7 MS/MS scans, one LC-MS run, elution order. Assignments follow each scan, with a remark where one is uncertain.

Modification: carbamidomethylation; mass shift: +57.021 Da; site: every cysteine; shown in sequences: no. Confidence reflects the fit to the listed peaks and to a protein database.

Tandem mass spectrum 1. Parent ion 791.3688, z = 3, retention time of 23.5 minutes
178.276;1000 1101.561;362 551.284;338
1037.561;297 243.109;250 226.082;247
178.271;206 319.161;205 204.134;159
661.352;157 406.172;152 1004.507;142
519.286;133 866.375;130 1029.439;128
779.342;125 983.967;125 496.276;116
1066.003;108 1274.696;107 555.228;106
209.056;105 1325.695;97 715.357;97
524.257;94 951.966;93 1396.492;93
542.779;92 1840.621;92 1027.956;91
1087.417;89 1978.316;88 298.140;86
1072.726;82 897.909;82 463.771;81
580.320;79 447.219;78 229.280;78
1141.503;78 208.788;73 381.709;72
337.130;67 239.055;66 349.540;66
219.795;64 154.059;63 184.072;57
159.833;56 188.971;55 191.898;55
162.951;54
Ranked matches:
#1 NQYSPNSHNQTPPM[+15.9949]VTIQN[+0.9840]GK - 85%
#2 another sequence or form - 15%
Marked peaks: 204.13 is y2; 319.16 is y3; 447.22 is y4; 661.35 is y6; 1004.51 is y9; 1101.56 is y10; 551.28 is y10²⁺; 983.97 is y18²⁺; 243.11 is b2; 406.17 is b3; 1037.56 is y10-CH4SO; 519.29 is y10-CH4SO²⁺; 951.97 is y18-CH4SO²⁺; 226.08 is b2-NH3

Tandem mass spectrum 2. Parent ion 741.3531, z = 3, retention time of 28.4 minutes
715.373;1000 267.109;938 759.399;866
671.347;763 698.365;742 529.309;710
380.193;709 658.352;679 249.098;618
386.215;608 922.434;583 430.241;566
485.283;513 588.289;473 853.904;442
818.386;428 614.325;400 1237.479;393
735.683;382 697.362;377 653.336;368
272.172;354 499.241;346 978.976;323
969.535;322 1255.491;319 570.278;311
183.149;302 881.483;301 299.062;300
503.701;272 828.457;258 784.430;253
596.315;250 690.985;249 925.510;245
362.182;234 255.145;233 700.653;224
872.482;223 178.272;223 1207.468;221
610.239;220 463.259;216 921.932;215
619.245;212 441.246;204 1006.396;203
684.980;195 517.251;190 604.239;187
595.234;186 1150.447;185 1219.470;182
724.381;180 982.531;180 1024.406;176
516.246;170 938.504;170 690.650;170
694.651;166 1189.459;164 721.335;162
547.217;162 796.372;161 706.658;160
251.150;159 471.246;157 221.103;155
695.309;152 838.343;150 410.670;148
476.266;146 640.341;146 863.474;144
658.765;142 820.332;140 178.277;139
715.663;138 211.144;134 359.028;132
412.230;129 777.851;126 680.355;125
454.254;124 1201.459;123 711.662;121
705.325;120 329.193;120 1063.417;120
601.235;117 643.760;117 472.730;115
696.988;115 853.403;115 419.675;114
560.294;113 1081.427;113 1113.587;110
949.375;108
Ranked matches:
#1 EHLHAPEEGSSGPLTEVGTPR + a sodium ion in place of a proton (+21.982 Da) (site open) - 90%
Marked peaks: 272.17 is y2; 430.24 is y4; 529.31 is y5; 658.35 is y6; 759.40 is y7; 872.48 is y8; 969.54 is y9; 1113.59 is y11; 853.40 is y17²⁺; 921.93 is y18²⁺; 267.11 is b2; 380.19 is b3; 517.25 is b4; 588.29 is b5; 255.15 is y2-NH3; 412.23 is y4-H2O; 640.34 is y6-H2O; 476.27 is y9-H2O²⁺; 249.10 is b2-H2O; 362.18 is b3-H2O; 499.24 is b4-H2O; 570.28 is b5-H2O; 560.29 is a5; 735.68 is p-NH3³⁺

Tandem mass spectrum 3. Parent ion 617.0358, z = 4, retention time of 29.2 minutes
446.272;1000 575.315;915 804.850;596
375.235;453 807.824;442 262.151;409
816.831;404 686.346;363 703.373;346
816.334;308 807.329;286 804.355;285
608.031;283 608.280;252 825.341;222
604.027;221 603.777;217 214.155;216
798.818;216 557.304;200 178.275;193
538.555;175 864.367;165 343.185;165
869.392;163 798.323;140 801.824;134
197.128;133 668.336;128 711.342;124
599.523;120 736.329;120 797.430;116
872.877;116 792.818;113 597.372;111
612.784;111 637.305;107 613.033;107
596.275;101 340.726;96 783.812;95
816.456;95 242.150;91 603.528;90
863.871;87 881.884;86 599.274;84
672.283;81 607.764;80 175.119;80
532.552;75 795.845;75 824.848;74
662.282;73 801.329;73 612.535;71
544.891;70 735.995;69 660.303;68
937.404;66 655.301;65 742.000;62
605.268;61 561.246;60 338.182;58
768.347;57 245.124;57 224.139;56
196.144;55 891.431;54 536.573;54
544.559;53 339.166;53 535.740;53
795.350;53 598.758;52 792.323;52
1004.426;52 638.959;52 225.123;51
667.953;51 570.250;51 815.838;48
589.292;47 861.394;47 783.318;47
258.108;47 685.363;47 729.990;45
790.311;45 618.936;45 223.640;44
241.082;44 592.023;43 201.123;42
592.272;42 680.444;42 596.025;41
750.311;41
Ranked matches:
#1 QINEHSQDRVESSDIQEALSR plus an aluminium ion in place of three protons (+23.958 Da), site not determined - 40%
#2 another sequence or form - 60%
Marked peaks: 175.12 is y1; 262.15 is y2; 375.24 is y3; 446.27 is y4; 223.64 is y4²⁺; 575.32 is y5; 703.37 is y6; 816.46 is y7; 742.00 is y19³⁺; 242.15 is b2; 825.34 is b14²⁺; 881.88 is b15²⁺; 245.12 is y2-NH3; 557.30 is y5-H2O; 685.36 is y6-H2O; 686.35 is y6-NH3; 343.19 is y6-H2O²⁺; 224.14 is b2-H2O; 225.12 is b2-NH3; 338.18 is b3-H2O; 339.17 is b3-NH3; 607.76 is b10-NH3²⁺; 672.28 is b11-NH3²⁺; 816.33 is b14-H2O²⁺; 816.83 is b14-NH3²⁺; 872.88 is b15-H2O²⁺; 937.40 is b16-NH3²⁺; 214.16 is a2; 612.54 is p-H2O⁴⁺; 612.78 is p-NH3⁴⁺; 201.12 is int. LS; 258.11 is int. QE; 613.03 is p-NH3⁴⁺+i

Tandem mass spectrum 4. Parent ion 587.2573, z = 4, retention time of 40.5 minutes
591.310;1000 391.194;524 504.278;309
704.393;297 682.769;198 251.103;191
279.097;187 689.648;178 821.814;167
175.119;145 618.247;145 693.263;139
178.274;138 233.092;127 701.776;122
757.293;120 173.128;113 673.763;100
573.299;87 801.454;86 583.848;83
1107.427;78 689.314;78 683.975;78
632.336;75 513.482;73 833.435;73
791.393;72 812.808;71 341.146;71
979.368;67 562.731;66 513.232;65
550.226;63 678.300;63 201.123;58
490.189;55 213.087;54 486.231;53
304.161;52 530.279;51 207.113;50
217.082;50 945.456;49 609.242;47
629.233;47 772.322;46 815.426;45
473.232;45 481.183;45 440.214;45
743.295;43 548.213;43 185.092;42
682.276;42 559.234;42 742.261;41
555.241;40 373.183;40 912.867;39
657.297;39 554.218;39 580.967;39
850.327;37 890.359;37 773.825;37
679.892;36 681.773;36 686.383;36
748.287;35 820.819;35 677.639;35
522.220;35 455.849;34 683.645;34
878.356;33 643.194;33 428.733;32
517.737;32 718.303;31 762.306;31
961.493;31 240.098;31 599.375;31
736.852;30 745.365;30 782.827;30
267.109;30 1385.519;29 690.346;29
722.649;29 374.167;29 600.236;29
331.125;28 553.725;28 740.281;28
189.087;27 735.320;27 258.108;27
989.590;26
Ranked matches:
#1 YDPDQVDDREQQELSLSER plus an aluminium ion in place of three protons (+23.958 Da), site not determined - 90%
Marked peaks: 175.12 is y1; 304.16 is y2; 391.19 is y3; 504.28 is y4; 591.31 is y5; 704.39 is y6; 833.44 is y7; 961.49 is y8; 745.37 is y12²⁺; 517.74 is y17⁴⁺; 279.10 is b2; 643.19 is b5; 742.26 is b6; 629.23 is b10²⁺; 1385.52 is b11; 693.26 is b11²⁺; 757.29 is b12²⁺; 821.81 is b13²⁺; 878.36 is b14²⁺; 373.18 is y3-H2O; 374.17 is y3-NH3; 573.30 is y5-H2O; 686.38 is y6-H2O; 815.43 is y7-H2O; 736.85 is y12-NH3²⁺; 748.29 is b12-H2O²⁺; 812.81 is b13-H2O²⁺; 912.87 is b15-H2O²⁺; 251.10 is a2; 173.13 is int. LS-CO; 185.09 is int. DP-CO; 189.09 is int. SE-CO; 201.12 is int. LS; 213.09 is int. DP; 217.08 is int. SE; 240.10 is int. EQ-H2O; 258.11 is int. EQ; 486.23 is int. VDDR

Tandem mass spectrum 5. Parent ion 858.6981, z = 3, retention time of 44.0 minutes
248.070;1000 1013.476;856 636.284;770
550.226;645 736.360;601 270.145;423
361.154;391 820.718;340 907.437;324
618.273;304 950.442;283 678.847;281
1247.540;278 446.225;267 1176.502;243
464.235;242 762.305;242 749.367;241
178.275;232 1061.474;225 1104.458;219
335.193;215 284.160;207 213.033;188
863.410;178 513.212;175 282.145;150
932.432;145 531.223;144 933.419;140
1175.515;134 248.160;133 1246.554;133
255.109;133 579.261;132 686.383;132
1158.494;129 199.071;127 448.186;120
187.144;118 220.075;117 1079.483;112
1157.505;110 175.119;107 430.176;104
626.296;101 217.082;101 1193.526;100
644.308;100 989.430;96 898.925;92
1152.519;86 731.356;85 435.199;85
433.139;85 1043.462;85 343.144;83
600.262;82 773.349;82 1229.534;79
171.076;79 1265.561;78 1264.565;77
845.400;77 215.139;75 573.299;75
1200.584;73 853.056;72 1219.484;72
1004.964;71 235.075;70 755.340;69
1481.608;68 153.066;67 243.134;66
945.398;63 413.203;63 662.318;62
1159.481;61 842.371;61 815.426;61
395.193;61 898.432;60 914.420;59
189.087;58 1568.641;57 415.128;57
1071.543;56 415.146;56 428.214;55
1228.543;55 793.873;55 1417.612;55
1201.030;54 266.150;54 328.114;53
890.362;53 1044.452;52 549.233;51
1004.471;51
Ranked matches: unassigned

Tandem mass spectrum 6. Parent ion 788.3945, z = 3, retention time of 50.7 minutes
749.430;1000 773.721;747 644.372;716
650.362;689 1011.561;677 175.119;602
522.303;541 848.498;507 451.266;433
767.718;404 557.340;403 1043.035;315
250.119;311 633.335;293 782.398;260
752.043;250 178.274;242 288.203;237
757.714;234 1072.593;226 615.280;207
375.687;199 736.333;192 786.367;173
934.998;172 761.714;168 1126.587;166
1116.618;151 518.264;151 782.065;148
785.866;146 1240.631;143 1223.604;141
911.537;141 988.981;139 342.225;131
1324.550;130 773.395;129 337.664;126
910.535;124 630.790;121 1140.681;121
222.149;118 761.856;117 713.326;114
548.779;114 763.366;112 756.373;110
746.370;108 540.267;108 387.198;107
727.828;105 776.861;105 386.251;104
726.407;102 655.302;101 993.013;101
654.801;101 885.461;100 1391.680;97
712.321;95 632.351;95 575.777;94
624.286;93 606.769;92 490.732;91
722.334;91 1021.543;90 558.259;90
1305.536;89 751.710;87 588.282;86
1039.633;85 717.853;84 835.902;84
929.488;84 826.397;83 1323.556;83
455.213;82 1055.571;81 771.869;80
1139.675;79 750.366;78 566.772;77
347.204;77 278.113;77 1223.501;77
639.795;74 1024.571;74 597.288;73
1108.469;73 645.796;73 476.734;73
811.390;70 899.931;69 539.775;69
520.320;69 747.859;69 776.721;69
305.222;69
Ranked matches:
#1 TKRPVMSEAVNDYVVQAYIR and an aluminium ion in place of three protons (+23.958 Da), position not fixed by the fragments - 90%
Marked peaks: 175.12 is y1; 288.20 is y2; 451.27 is y3; 522.30 is y4; 650.36 is y5; 749.43 is y6; 848.50 is y7; 1011.56 is y8; 575.78 is y9²⁺; 717.85 is y12²⁺; 386.25 is b3; 929.49 is b8; 633.34 is y5-NH3; 566.77 is y9-H2O²⁺; 624.29 is y10-NH3²⁺; 782.40 is p-H2O³⁺; 615.28 is int. PVMSEA

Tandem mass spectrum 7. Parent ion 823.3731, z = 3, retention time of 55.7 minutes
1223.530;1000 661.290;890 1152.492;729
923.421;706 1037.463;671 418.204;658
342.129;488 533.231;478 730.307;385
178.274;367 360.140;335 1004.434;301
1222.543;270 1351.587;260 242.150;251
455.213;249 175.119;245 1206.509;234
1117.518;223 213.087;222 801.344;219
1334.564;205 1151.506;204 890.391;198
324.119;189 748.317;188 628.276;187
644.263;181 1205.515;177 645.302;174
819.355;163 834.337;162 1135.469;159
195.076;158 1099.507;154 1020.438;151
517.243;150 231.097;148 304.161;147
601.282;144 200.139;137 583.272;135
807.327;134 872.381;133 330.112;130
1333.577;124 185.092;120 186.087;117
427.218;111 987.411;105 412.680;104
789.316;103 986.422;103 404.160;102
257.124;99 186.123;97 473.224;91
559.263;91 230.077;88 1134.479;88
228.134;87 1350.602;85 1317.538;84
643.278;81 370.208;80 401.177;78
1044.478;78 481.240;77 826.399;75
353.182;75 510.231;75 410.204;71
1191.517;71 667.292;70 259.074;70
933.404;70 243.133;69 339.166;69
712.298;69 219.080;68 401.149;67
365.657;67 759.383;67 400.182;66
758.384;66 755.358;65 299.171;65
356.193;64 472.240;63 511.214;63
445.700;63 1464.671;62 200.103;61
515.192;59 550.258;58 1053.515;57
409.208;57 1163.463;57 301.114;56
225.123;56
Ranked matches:
#1 ETELQM[+15.9949]AANLQAN[+0.9840]NVYQDNER - 95%
Marked peaks: 175.12 is y1; 304.16 is y2; 418.20 is y3; 533.23 is y4; 661.29 is y5; 412.68 is y6²⁺; 923.42 is y7; 1037.46 is y8; 1152.49 is y9; 1223.53 is y10; 1351.59 is y11; 1464.67 is y12; 231.10 is b2; 360.14 is b3; 473.22 is b4; 601.28 is b5; 748.32 is b6; 819.36 is b7; 890.39 is b8; 1004.43 is b9; 1117.52 is b10; 401.18 is y3-NH3; 643.28 is y5-H2O; 644.26 is y5-NH3; 807.33 is y6-NH3; 1020.44 is y8-NH3; 510.23 is y8-H2O²⁺; 1134.48 is y9-H2O; 1135.47 is y9-NH3; 1205.52 is y10-H2O; 1206.51 is y10-NH3; 1333.58 is y11-H2O; 1334.56 is y11-NH3; 667.29 is y11-H2O²⁺; 213.09 is b2-H2O; 342.13 is b3-H2O; 455.21 is b4-H2O; 583.27 is b5-H2O; 730.31 is b6-H2O; 755.36 is b7-CH4SO; 801.34 is b7-H2O; 826.40 is b8-CH4SO; 872.38 is b8-H2O; 986.42 is b9-H2O; 987.41 is b9-NH3; 1053.52 is b10-CH4SO; 1099.51 is b10-H2O; 186.09 is int. AN; 200.10 is int. QA; 200.14 is int. NL-CO; 219.08 is int. M[+15.9949]A; 225.12 is int. EL-H2O; 228.13 is int. NL; 230.08 is int. N[+0.9840]N; 242.15 is int. LQ; 243.13 is int. EL; 257.12 is int. AAN; 299.17 is int. ANL; 301.11 is int. AN[+0.9840]N; 356.19 is int. NLQ; 370.21 is int. AANL; 400.18 is int. AN[+0.9840]NV; 404.16 is int. M[+15.9949]AAN; 472.24 is int. TELQ

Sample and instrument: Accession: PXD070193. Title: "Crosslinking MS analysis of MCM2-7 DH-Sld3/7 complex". Taxon: Saccharomyces cerevisiae. Crosslinking mass spectrometry was used to check the 3D organisation of the phosphorylated MCM2-7 double hexamer bound to Sld3-Sld7, especially the flexible Sld3/7 regions, in support of cryo-EM models. A single BS3-crosslinked preparation was digested and fractionated by size exclusion chromatography, and each fraction was analysed by LC-MS/MS, with some fractions injected twice. BS3-crosslinked complex, glycerol gradient purified, acetone precipitated, reduced, alkylated, LysC/trypsin digested, C18 StageTip desalted, Superdex 30 SEC fractionated; nanoLC-MS/MS on Orbitrap Fusion Lumos. Recorded for this sample: run type: fraction series; material: purified MCM2-7 double hexamer-Sld3/Sld7 protein complex; treatment: BS3 crosslinking; dose: 5 mM BS3; extract: tryptic peptides, size exclusion enriched crosslinked peptides; fraction: SEC fraction 9. The digestion used trypsin. Data were collected on Orbitrap Fusion Lumos.